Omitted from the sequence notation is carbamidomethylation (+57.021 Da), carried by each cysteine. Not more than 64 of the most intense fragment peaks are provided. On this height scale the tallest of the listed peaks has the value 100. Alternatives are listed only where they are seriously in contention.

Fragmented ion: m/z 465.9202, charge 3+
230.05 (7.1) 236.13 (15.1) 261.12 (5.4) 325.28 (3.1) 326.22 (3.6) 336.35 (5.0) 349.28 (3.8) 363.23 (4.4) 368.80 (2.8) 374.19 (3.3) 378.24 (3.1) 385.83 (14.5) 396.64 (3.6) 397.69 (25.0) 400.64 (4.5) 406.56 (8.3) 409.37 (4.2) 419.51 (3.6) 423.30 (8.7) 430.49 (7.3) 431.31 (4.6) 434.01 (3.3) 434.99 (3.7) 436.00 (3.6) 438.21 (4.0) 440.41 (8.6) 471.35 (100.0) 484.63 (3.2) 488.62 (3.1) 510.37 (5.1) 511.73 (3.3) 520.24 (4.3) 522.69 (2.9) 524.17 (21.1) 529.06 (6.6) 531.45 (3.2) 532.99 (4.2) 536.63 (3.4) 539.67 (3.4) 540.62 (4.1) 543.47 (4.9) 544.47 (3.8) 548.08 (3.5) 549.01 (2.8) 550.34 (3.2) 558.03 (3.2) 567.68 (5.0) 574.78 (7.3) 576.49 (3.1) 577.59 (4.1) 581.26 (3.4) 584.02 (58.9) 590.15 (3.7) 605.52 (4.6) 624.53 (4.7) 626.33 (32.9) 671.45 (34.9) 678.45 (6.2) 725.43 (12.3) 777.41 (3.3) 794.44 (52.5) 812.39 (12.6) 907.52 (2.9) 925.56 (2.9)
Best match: NDPIGEVSIPLNK (prob. 99%)
Modifications: none
Elemental formula: C61H102N16O21
Calculated mass: 1394.7405 Da
Share of listed intensity explained: 67%
Bond coverage: 8 of 12
Observed mass: 1394.739 Da
Marked peaks: 261.12: y2, 374.19: y3, 471.35: y4, 236.13: y4++, 671.45: y6, 336.35: y6++, 385.83: y7++, 584.02: y11++, 230.05: b2, 440.41: b4, 626.33: b6, 725.43: b7, 812.39: b8, 406.56: b8++, 925.56: b9, 423.30: b4-NH3, 794.44: b8-H2O, 397.69: b8-H2O++

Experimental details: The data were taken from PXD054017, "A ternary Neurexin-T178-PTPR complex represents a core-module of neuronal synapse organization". Organisms in this study: Mus musculus and Rattus norvegicus. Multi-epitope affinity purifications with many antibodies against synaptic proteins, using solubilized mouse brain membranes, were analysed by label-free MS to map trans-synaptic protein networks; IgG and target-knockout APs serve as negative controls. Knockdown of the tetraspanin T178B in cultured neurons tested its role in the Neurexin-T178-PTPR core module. Experimental condition: material: brain membrane fraction; treatment: affinity purification with anti-TAFA2; method: Orbitrap Elite, CID top10. Proteins were subjected to digestion with trypsin. For these spectra the fragmentation method was CID. Fragments were measured at unit resolution, so match them within 0.5 m/z.